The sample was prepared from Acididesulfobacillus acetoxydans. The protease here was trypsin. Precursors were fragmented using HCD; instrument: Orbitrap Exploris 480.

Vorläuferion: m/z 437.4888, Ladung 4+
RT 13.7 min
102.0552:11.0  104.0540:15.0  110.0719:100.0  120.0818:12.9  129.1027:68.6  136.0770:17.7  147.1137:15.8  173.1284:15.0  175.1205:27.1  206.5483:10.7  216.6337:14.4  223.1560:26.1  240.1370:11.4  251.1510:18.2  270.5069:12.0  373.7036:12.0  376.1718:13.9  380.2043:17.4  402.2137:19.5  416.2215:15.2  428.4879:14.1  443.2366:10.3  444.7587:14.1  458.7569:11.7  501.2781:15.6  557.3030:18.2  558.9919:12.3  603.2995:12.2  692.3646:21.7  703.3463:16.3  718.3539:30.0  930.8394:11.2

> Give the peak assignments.
E immonium 102.0552 | H immonium 110.0719 | y1-H2O 129.1027 | y1 147.1137 | y3 2+ 216.6337 | a2 223.1560 | b2 251.1510 | b7 2+ 373.7036 | y10 3+ 380.2043 | b8 2+ 402.2137 | y7 2+ 416.2215 | b9 2+ 458.7569 | y9 2+ 501.2781 | y13 2+ 692.3646 | y6 718.3539

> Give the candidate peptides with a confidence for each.
HLLGTSHGLLGNDREK (confidence 99%)

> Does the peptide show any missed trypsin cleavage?
1, C-terminal to R14.